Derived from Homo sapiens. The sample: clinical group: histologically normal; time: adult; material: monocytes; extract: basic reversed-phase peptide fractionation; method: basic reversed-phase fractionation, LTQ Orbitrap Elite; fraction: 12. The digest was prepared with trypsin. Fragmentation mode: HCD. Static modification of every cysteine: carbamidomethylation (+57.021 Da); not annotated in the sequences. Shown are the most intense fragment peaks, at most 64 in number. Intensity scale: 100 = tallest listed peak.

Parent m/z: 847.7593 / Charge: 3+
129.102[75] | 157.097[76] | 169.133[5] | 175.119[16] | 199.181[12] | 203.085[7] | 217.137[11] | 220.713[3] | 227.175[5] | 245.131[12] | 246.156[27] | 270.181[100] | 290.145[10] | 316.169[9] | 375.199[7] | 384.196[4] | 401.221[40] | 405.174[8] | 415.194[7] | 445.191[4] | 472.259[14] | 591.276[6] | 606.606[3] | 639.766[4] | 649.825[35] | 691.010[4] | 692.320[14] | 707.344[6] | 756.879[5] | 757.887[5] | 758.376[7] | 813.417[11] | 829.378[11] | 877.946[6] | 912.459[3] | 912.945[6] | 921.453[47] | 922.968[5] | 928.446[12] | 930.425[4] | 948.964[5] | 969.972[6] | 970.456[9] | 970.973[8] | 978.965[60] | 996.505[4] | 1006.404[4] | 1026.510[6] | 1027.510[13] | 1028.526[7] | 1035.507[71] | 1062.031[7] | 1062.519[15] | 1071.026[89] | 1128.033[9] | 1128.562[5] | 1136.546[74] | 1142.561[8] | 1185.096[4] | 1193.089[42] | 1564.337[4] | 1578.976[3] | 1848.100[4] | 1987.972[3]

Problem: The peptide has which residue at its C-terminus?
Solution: Arginine [R].

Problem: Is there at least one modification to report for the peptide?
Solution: Yes. Modification entry: carbamylation on the N-terminus.

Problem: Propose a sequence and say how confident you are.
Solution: (carb)-ILMAIDSELVDRDVVHTSEEAR, 0.99

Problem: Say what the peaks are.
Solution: 270.18 is b2; 1071.03 is y19^2; 157.10 is b1; 129.10 is a1; 1136.55 is y20^2; 1035.51 is y18^2; 978.97 is y17^2; 921.45 is y16^2; 1193.09 is y21^2; 401.22 is b3; 649.83 is y11^2; 246.16 is y2; 175.12 is y1; 1062.52 is y19-NH3^2; 472.26 is b4; 692.32 is y6; 1027.51 is y9; 245.13 is int LM; 928.45 is y8; 217.14 is int LM-CO; 829.38 is y7; 813.42 is y14^2; 970.46 is y17-NH3^2; 316.17 is int LMA; 1128.03 is y20-NH3^2; 415.19 is y7^2; 375.20 is y3; 1062.03 is y19-H2O^2; 203.09 is int MA; 912.95 is y16-NH3^2; 707.34 is y12^2; 1026.51 is y18-H2O^2; 591.28 is y5; 757.89 is b13^2; 756.88 is y13^2; 445.19 is int IDSE

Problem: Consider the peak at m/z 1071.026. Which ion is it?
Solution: At m/z 1071.026: y19^2, corresponding to the last 19 residues (AIDSELVDRDVVHTSEEAR), charge 2+.